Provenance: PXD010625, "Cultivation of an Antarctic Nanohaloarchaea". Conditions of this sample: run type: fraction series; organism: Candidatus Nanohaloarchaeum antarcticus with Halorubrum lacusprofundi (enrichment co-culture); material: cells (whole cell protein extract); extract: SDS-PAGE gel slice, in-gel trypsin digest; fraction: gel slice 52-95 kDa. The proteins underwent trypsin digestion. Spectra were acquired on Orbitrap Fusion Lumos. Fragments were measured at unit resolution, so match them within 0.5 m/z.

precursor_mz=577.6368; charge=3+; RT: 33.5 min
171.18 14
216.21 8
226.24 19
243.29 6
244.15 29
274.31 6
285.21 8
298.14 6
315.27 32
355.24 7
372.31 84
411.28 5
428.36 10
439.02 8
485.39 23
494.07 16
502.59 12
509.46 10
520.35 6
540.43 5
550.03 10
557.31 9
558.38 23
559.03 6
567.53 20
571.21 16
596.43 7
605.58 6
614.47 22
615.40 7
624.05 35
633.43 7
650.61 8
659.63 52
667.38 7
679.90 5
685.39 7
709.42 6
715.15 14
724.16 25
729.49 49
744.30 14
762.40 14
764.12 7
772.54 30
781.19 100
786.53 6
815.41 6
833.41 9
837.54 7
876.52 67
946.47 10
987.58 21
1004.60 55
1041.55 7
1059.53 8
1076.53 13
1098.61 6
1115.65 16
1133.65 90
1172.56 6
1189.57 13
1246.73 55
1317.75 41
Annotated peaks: 171.18 = b2; 285.21 = b3; 372.31 = y3; 428.36 = b8++; 439.02 = y7++; 485.39 = y4; 494.07 = y8-H2O++; 558.38 = y9-H2O++; 567.53 = y9++; 596.43 = y5-H2O; 614.47 = y5; 615.40 = y5 M+1; 624.05 = y10++ or b11++; 659.63 = y11++; 709.42 = b7-H2O; 715.15 = y12-H2O++; 724.16 = y12++; 729.49 = y6; 781.19 = y13++; 876.52 = y7; 987.58 = y8-NH3; 1004.60 = y8; 1115.65 = y9-H2O; 1133.65 = y9; 1246.73 = y10; 1317.75 = y11
Peptide candidates:
  GINEALEQFDEIPKK	98%
Modifications: none
Error: -0.1 ppm
Explained intensity: 69%
Bond coverage: 11 of 14
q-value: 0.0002
Neutral mass: 1729.889 Da
Order not shown by the fragments: G1-I2, P13-K15